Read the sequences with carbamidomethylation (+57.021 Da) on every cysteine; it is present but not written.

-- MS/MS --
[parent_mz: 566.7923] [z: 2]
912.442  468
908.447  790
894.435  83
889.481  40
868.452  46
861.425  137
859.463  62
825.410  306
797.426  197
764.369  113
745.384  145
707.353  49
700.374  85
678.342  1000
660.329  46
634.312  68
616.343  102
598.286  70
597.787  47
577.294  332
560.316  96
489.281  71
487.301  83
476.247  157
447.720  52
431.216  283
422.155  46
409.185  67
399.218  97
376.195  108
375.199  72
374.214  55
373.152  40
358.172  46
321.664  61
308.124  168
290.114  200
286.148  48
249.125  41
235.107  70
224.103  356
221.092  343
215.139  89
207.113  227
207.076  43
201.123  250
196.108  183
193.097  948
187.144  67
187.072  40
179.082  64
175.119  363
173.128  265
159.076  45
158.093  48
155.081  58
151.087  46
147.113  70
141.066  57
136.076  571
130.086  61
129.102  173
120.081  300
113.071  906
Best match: SLAPGM[Oxidation]ALGSGR
Confidence in the match: 99%
Mods: oxidation on M6; Chemical formula: C46H81N15O16S; Theoretical neutral mass: 1131.5706 Da; Precursor error: -0.5 ppm; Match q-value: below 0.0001; From protein: Ladinin-1 (LAD1, O00515); Protein positions: 242-253; Residues whose order the peaks leave open: S1-L2, G9-G11
Explained peaks: y1 = 175.119, y9++ = 431.216, a2 = 173.128, b2 = 201.123, y9-CH4SO = 797.426, y9 = 861.425, y8 = 764.369, y4 = 376.195, y9-CH4SO++ = 399.218, y6 = 560.316, y8-CH4SO = 700.374, y5 = 489.281, y7 = 707.353, y1-NH3 = 158.093

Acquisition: The sample under study is from Homo sapiens. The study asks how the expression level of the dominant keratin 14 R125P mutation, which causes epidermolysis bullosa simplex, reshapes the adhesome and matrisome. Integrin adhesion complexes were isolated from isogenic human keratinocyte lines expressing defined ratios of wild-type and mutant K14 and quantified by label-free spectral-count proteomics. Sample conditions: material: integrin adhesion complexes from keratinocytes; time: 72 h culture; extract: DTBP-crosslinked integrin adhesion complex isolation, in-gel trypsin digestion. Protease: trypsin. Run on Q Exactive HF.